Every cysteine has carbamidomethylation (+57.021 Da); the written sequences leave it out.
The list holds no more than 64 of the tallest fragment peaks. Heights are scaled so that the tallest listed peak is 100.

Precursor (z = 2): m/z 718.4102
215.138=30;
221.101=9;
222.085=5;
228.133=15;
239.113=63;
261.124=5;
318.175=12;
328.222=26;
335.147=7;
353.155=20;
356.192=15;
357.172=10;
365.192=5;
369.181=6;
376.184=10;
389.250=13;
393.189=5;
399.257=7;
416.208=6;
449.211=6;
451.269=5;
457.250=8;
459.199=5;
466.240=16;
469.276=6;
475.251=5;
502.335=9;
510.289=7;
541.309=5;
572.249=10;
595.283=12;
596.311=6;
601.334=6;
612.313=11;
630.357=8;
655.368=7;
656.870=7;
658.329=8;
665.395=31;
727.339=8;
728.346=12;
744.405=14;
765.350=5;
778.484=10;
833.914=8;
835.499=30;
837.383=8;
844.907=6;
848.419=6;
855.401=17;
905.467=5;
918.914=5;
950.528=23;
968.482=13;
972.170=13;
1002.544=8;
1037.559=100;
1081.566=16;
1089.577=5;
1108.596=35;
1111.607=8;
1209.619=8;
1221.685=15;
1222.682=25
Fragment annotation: 389.25 y3 +TLR, 502.34 y4 +I, 665.40 y5 +Y, 778.48 y6 +I, 835.50 y7 +G, 950.53 y8 +D, 1037.56 y9 +S, 1108.60 y10 +A, 1221.69 y11 +L, 215.14 b2 +TL, 328.22 b3 +L, 399.26 b4 +A, 658.33 b7 +SDG
Top hit: TLLASDGIYITLR
Conf.: very strong, 99%
Formula: C65H110N16O20
Theoretical neutral mass: 1434.8082 Da
Mass error: -1.7 ppm
Backbone bonds with an ion: 9 of 12
Precursor neutral mass: 1434.806 Da
Termini: one end was not made by the enzyme
Order not fixed by the main ion series: T1-L2, T11-R13

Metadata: Sample origin: Arabidopsis thaliana. Recorded for this sample: extract: IgG bead affinity purification, in-gel tryptic digest. Proteins were proteolysed with trypsin. Tandem mass spectra were obtained on maXis.